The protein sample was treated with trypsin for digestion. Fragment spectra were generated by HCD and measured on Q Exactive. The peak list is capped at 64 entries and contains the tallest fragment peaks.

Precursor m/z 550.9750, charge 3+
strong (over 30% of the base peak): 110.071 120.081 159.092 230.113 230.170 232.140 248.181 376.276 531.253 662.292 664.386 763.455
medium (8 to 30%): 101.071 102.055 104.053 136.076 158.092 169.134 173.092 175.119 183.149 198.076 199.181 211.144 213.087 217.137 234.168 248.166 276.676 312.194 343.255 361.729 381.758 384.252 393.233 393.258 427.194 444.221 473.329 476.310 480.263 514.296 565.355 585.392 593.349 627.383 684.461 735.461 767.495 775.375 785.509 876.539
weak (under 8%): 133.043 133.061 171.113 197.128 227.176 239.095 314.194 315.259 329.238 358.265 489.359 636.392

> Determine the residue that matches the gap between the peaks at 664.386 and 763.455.
Measured gap 99.069 versus residue mass 99.068: a match to valine (V).

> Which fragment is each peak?
664.386 b4
232.140 y2
230.170 intact tag
763.455 b5
662.292 y6
531.253 y5
593.349 b3
104.053 immonium M
136.076 immonium Y
175.119 y1
876.539 b6
775.375 y7
444.221 y4
213.087 int(PD)
158.092 y1-NH3
480.263 b2
393.233 b1
735.461 a5
427.194 y4-NH3
565.355 a3
199.181 int(LL-CO)
636.392 a4
171.113 int(AV)
227.176 int(LL)

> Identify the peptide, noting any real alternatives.
[TMT6plex]-YSLAVLLMSPDGR
Chance of being right: 0.99
Competing matches: none found

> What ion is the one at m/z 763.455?
The ion b5 gives the peak at m/z 763.455; it corresponds to the first 5 residues (YSLAV), charge 1+.

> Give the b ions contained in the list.
b1, b2, b3, b4, b5 and b6.

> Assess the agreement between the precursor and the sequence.
Using the theoretical m/z of 550.9744, one obtains an error of +1.1 ppm.

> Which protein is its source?
protein-glutamine gamma-glutamyltransferase (LOC100534558, A0A669DW50), residues 126 to 138; number of other genes with the same peptide: 2.